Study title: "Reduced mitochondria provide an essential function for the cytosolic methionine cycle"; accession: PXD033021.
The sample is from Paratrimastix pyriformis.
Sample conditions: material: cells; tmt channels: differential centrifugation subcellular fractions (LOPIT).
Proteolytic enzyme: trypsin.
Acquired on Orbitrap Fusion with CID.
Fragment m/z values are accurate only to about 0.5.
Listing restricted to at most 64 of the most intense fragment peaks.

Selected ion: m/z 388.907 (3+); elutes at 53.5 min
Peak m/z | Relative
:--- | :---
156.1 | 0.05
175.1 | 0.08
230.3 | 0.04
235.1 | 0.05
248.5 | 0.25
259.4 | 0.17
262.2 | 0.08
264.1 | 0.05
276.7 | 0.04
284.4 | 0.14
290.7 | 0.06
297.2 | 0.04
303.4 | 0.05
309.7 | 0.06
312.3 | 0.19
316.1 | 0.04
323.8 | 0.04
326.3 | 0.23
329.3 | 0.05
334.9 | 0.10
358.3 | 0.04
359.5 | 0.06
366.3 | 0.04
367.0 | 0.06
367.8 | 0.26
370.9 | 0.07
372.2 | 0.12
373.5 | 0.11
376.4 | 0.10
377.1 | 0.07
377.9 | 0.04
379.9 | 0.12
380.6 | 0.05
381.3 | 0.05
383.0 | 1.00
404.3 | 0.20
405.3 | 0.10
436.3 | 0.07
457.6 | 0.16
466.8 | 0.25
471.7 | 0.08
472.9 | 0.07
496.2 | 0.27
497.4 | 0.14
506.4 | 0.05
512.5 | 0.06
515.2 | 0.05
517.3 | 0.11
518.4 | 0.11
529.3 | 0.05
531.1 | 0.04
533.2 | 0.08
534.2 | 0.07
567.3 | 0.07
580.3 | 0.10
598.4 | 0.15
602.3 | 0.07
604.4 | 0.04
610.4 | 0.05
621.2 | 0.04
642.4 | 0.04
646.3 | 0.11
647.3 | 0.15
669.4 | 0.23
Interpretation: (tmt)-VPATALAHR (confidence 99%)
Theoretical neutral mass: 1163.6978 Da; Protein match: Uncharacterized protein (PAPYR_7827, A0ABQ8UC00); Taxon: Paratrimastix pyriformis; Measured neutral mass: 1163.699 Da
Annotation: y1+ 175.1 | y4++ 248.5 | y5++ 284.4 | y2+ 312.3 | b1+ 329.3 | y6++ 334.9 | y4+ 496.2 | y5+ 567.3 | b4+ 598.4 | b5+ 669.4